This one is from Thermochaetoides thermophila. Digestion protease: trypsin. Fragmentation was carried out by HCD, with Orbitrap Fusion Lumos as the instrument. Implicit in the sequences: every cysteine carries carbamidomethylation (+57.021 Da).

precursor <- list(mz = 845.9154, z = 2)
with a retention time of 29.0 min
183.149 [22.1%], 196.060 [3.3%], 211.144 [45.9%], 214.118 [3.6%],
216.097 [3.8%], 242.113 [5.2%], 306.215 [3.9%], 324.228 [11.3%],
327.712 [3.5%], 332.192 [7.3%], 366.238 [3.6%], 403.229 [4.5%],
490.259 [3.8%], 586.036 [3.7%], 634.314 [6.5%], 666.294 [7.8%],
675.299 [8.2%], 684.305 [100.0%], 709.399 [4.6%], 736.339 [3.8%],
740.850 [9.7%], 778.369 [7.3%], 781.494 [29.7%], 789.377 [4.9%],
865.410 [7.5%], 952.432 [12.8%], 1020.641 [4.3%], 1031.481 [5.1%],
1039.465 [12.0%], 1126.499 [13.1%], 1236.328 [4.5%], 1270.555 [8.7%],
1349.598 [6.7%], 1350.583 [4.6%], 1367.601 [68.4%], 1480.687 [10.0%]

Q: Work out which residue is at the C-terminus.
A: Lysine, symbol K.

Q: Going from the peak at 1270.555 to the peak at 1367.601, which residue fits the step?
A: Gap: 97.046 | Match: proline (P) | Residue mass: 97.053

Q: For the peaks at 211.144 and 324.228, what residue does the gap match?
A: The step is 113.084; leucine or isoleucine (L/I) has residue mass 113.084 and matches it.

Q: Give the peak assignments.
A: 332.192 y3 +GQK; 403.229 y4 +A; 490.259 y5 +S; 634.314 y7 +GS; 778.369 y9 +GS; 952.432 y11 +SS; 1039.465 y12 +S; 1126.499 y13 +S; 1270.555 y15 +GS; 1367.601 y16 +P; 684.305 y16(2+); 1480.687 y17 +L; 740.850 y17(2+); 789.377 y18(2+) +P; 211.144 b2 +LP; 324.228 b3 +L; 1349.598 y16-18; 1350.583 y16-17; 675.299 y16-18(2+); 306.215 b3-18; 183.149 a2; 216.097 internal SAG; 242.113 internal PGS

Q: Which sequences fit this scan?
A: LPLPGSSSSSGSGSSAGQK
Confidence: firm, 99%
Alternatives: nothing close

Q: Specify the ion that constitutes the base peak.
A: The peak at m/z 684.305 is the ion y16(2+), which here means the last 16 residues (PGSSSSSGSGSSAGQK), charge 2+.

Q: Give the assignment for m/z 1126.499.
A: At m/z 1126.499 the ion is y13, which denotes the last 13 residues (SSSSGSGSSAGQK), charge 1+.

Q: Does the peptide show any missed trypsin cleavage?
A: Zero.